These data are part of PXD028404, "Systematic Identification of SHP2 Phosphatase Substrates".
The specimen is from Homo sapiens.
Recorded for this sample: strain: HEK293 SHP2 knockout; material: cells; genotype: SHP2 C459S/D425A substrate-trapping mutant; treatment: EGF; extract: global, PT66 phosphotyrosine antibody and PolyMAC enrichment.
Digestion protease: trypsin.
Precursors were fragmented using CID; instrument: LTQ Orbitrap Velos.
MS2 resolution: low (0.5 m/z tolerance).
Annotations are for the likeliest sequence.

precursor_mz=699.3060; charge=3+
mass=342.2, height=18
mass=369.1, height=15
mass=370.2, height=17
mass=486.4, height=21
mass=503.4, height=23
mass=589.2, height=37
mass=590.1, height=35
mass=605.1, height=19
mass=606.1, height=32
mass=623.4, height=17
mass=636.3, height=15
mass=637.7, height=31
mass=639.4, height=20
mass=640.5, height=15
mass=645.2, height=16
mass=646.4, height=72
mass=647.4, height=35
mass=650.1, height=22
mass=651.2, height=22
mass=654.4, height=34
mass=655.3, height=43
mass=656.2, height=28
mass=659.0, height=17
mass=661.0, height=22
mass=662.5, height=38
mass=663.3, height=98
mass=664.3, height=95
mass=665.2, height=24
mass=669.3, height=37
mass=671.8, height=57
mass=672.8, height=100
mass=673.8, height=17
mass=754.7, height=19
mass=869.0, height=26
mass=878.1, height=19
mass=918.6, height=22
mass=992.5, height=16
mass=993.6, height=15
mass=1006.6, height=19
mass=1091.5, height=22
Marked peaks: 589.2 = y5+ | 646.4 = y6+ | 918.6 = y9+ | 503.4 = y10++ | 878.1 = y16++ | 342.2 = b3+ | 606.1 = b5+ | 992.5 = b8+ | 1091.5 = b9+ | 754.7 = b14++ | 869.0 = y16-H2O++ | 647.4 = y6+ isotope
Top hit: VELPS(+79.97)EEQVSGSQGPSEEK - 0.70; alternatively VELPSEEQVS(+79.97)GSQGPSEEK - 0.15
The site of the modification is ambiguous.
From protein: A-kinase anchor protein 12 (AKAP12, Q02952)
Protein's organism: Homo sapiens
Observed mass: 2094.896 Da